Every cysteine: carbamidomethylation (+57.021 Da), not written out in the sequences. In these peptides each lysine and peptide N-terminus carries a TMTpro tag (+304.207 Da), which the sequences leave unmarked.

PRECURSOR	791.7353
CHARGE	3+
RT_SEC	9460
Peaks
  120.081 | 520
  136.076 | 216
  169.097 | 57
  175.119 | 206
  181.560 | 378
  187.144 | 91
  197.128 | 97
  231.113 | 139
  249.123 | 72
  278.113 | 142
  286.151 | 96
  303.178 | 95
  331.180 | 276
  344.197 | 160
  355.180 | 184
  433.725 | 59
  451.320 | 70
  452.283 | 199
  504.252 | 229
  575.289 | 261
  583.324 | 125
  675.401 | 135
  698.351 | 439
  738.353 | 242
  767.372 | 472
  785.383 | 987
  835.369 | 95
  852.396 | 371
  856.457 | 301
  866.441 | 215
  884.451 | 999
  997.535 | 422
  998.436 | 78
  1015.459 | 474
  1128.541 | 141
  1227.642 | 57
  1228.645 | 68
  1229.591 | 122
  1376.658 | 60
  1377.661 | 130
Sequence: FMDSVIFTLYNYASNQR
Posterior probability: 99%
Mods: only the fixed ones | Chemical formula: C102[13C]7H162N24[15N]2O31S | Precursor error: +1.9 ppm | Backbone bonds with an ion: 15 of 16 | Protein: Ras GTPase-activating-like protein IQGAP1 (IQGAP1, P46940) | Protein positions: 1001-1017 | Organism: Homo sapiens | Neutral mass: 2372.184 Da | Order taken from the database: S14-N15
Peak annotations: 175.119: y1; 303.178: y2; 504.252: y4; 575.289: y5; 738.353: y6; 852.396: y7; 1015.459: y8; 1128.541: y9; 1229.591: y10; 1376.658: y11; 452.283: b1; 583.324: b2; 698.351: b3; 785.383: b4; 884.451: b5; 997.535: b6; 286.151: y2-NH3; 835.369: y7-NH3; 998.436: y8-NH3; 767.372: b4-H2O; 866.441: b5-H2O; 1227.642: b8-H2O; 856.457: a5; 231.113: FT-H2O internal; 249.123: FT internal; 278.113: YN internal; 120.081: Imm-F; 136.076: Imm-Y; 1228.645: b8-H2O M+1

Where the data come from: Species sampled: Homo sapiens. Conditions of this sample: strain: HEK293T; material: cell lysate; extract: DBIA-labelled cysteine peptides, streptavidin enrichment. The peptides result from digestion with trypsin. Instrument = Orbitrap Eclipse; fragmentation = HCD.